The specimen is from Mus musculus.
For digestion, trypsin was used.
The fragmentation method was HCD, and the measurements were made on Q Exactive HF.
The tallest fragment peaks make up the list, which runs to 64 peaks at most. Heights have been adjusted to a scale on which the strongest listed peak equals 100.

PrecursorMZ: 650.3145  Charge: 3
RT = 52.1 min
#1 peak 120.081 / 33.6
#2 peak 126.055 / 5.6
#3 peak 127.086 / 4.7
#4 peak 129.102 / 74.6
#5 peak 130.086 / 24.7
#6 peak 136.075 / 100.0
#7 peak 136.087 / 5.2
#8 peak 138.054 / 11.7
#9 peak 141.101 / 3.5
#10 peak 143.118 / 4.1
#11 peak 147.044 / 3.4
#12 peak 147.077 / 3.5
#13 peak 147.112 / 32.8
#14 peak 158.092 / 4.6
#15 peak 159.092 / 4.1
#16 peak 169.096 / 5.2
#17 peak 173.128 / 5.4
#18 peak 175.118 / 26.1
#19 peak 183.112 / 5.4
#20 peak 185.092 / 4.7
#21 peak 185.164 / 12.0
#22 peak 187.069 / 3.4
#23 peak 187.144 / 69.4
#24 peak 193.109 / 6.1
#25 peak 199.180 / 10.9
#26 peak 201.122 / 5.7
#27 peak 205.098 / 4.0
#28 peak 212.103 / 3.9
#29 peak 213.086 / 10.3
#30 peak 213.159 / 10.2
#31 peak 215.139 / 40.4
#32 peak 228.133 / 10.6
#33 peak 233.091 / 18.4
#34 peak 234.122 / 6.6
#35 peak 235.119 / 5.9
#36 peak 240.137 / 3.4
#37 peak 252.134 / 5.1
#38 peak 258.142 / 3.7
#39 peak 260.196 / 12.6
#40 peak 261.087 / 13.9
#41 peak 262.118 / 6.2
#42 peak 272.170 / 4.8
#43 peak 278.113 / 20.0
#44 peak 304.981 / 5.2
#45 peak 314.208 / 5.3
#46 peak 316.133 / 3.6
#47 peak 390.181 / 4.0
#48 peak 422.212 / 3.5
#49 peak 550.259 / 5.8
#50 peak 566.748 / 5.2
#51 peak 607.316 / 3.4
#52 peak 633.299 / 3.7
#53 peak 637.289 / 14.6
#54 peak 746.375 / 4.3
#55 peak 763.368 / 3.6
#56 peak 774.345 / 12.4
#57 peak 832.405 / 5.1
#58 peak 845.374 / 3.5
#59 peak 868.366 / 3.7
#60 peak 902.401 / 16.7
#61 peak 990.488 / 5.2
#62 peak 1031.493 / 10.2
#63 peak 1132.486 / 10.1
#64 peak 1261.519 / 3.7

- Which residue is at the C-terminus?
  Arginine [R].

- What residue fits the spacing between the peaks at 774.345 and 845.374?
  Observed difference: 71.029. Matching residue: alanine (A). Residue mass: 71.037.

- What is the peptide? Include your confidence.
  TLVLNFETEGAHSSSNSR (prob. 99%)

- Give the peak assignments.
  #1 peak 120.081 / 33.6 [imm. F]
#2 peak 126.055 / 5.6 [?]
#3 peak 127.086 / 4.7 [?]
#4 peak 129.102 / 74.6 [?]
#5 peak 130.086 / 24.7 [?]
#6 peak 136.075 / 100.0 [?]
#7 peak 136.087 / 5.2 [?]
#8 peak 138.054 / 11.7 [?]
#9 peak 141.101 / 3.5 [?]
#10 peak 143.118 / 4.1 [?]
#11 peak 147.044 / 3.4 [?]
#12 peak 147.077 / 3.5 [?]
#13 peak 147.112 / 32.8 [?]
#14 peak 158.092 / 4.6 [y1-NH3]
#15 peak 159.092 / 4.1 [?]
#16 peak 169.096 / 5.2 [?]
#17 peak 173.128 / 5.4 [?]
#18 peak 175.118 / 26.1 [y1]
#19 peak 183.112 / 5.4 [?]
#20 peak 185.092 / 4.7 [?]
#21 peak 185.164 / 12.0 [?]
#22 peak 187.069 / 3.4 [?]
#23 peak 187.144 / 69.4 [a2]
#24 peak 193.109 / 6.1 [?]
#25 peak 199.180 / 10.9 [?]
#26 peak 201.122 / 5.7 [?]
#27 peak 205.098 / 4.0 [?]
#28 peak 212.103 / 3.9 [?]
#29 peak 213.086 / 10.3 [?]
#30 peak 213.159 / 10.2 [?]
#31 peak 215.139 / 40.4 [b2]
#32 peak 228.133 / 10.6 [?]
#33 peak 233.091 / 18.4 [?]
#34 peak 234.122 / 6.6 [?]
#35 peak 235.119 / 5.9 [?]
#36 peak 240.137 / 3.4 [?]
#37 peak 252.134 / 5.1 [?]
#38 peak 258.142 / 3.7 [?]
#39 peak 260.196 / 12.6 [?]
#40 peak 261.087 / 13.9 [?]
#41 peak 262.118 / 6.2 [?]
#42 peak 272.170 / 4.8 [?]
#43 peak 278.113 / 20.0 [?]
#44 peak 304.981 / 5.2 [?]
#45 peak 314.208 / 5.3 [b3]
#46 peak 316.133 / 3.6 [?]
#47 peak 390.181 / 4.0 [?]
#48 peak 422.212 / 3.5 [?]
#49 peak 550.259 / 5.8 [y5]
#50 peak 566.748 / 5.2 [y11(2+)]
#51 peak 607.316 / 3.4 [?]
#52 peak 633.299 / 3.7 [?]
#53 peak 637.289 / 14.6 [y6]
#54 peak 746.375 / 4.3 [?]
#55 peak 763.368 / 3.6 [?]
#56 peak 774.345 / 12.4 [y7]
#57 peak 832.405 / 5.1 [?]
#58 peak 845.374 / 3.5 [y8]
#59 peak 868.366 / 3.7 [?]
#60 peak 902.401 / 16.7 [y9]
#61 peak 990.488 / 5.2 [?]
#62 peak 1031.493 / 10.2 [?]
#63 peak 1132.486 / 10.1 [y11]
#64 peak 1261.519 / 3.7 [y12]

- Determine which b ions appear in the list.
  b2 and b3.

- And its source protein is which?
  Zinc finger protein 318 (Znf318, Q99PP2), residues 2031 to 2048.

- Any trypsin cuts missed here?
  No missed sites.

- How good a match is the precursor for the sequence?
  m/z (calc) = 650.3168; error = -3.6 ppm.